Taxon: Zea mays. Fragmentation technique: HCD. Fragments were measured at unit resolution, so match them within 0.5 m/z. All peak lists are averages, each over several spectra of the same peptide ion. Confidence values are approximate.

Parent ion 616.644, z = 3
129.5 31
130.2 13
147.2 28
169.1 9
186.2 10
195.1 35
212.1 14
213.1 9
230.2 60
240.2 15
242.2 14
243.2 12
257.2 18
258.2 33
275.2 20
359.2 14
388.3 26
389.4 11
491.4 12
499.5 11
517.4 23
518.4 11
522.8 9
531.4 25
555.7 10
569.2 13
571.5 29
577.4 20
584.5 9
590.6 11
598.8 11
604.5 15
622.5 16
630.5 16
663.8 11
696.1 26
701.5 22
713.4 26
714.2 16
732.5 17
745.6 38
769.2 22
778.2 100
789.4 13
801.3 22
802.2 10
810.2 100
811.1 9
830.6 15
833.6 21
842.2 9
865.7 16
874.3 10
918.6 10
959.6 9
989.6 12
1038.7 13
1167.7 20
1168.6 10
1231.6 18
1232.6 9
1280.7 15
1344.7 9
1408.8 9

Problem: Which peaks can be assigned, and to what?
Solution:
y1	147.2
b2-H2O	212.1
b2	230.2
y2-H2O	257.2
y2-NH3	258.2
y2	275.2
b3	359.2
y3	388.3
y4	517.4
y4 isotope	518.4
a5 or y14-H2O^3	577.4
y10^2	622.5
y5	630.5
y11^2	696.1
y6	701.5
y12^2	745.6
y13^2	810.2
y7	830.6
y14^2	874.3
y8	959.6

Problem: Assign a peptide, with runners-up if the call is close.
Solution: TQEVM(+15.99)RQEEAIELQK
Certainty: very high

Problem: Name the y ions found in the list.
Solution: y1, y2, y3, y4, y5, y6, y7, y8, y10, y11, y12, y13 and y14.

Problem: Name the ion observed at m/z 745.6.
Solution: Identity of m/z 745.6: y12^2 - the last 12 residues (VMRQEEAIELQK), charge 2+.

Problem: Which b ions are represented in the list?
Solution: b2 and b3.